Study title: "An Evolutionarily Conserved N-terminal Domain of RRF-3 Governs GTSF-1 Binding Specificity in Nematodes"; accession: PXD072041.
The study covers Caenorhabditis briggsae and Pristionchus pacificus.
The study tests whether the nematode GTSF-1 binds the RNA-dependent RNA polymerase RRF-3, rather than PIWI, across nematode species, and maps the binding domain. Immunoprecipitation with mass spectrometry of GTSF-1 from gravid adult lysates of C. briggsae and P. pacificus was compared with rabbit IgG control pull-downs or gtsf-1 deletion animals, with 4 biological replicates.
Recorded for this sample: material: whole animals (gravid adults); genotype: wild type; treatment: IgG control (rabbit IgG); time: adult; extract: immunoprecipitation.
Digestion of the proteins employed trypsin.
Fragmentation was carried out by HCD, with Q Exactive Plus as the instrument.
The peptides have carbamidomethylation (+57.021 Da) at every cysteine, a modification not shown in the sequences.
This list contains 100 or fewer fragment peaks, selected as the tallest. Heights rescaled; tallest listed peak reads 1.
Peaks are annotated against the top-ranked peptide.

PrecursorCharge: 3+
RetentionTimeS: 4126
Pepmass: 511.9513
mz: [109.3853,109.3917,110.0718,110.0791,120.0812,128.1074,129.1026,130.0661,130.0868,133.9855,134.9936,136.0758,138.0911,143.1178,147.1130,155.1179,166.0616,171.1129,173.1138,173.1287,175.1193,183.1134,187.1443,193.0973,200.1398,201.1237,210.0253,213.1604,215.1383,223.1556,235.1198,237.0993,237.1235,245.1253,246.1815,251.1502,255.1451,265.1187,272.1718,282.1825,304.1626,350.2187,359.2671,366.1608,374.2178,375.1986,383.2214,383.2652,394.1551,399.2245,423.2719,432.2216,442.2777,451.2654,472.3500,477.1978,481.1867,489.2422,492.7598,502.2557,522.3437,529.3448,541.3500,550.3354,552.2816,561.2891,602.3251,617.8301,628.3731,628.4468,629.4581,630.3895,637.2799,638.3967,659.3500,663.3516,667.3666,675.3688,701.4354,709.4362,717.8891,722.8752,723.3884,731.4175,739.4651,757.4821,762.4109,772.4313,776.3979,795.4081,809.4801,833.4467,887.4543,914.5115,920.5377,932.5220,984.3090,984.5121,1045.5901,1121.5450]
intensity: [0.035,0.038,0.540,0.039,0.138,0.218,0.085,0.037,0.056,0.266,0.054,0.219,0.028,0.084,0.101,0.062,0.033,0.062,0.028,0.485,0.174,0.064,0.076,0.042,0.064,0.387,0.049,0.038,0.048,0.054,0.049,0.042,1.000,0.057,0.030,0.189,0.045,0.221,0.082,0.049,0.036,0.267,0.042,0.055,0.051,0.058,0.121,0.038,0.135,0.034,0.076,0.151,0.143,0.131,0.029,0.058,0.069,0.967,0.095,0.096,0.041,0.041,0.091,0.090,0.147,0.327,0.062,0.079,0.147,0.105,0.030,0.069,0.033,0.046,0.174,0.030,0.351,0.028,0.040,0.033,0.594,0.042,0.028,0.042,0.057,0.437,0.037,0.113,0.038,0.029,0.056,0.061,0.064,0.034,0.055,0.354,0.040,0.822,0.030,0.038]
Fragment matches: 489.2422 y_5 | 984.5121 y_10 | 717.8891 y_14 2+ | 110.0718 Imm-H | 173.1287 a_2 | 201.1237 b_2 | 932.5220 b_9 | 667.3666 y_13 2+ | 561.2891 y_11 2+ | 350.2187 int VLH | 251.1502 int LH | 175.1193 y_1 | 659.3500 y_7 | 432.2216 y_4 | 552.2816 y_11-H2O 2+ | 451.2654 int TVLH | 772.4313 y_8 | 492.7598 y_10 2+ | 550.3354 b_5 | 143.1178 int LG-CO | 617.8301 y_12 2+ | 887.4543 y_9 | 183.1134 b_2-H2O | 171.1129 int LG | 602.3251 y_6 | 375.1986 y_3 | 245.1253 y_5 2+ | 223.1556 int LH-CO | 282.1825 b_3-H2O | 235.1198 int HP | 522.3437 a_5 | 213.1604 int VL | 762.4109 b_7 | 304.1626 y_2 | 914.5115 b_9-H2O | 399.2245 int DLGI
First choice: VTVLHPDLGIGGAER [secure, 99%]
Modifications: none; Chemical formula: C67H112N20O21; Calculated mass: 1532.8311 Da; Mass error: +0.6 ppm; Explained intensity: 56%; Cleavages seen: 14 of 14; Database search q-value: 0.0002; Protein: Alpha-1,3/1,6-mannosyltransferase ALG2 (WBGene00117901, A0A454XX59); Protein positions: 3-17; Organism: Pristionchus pacificus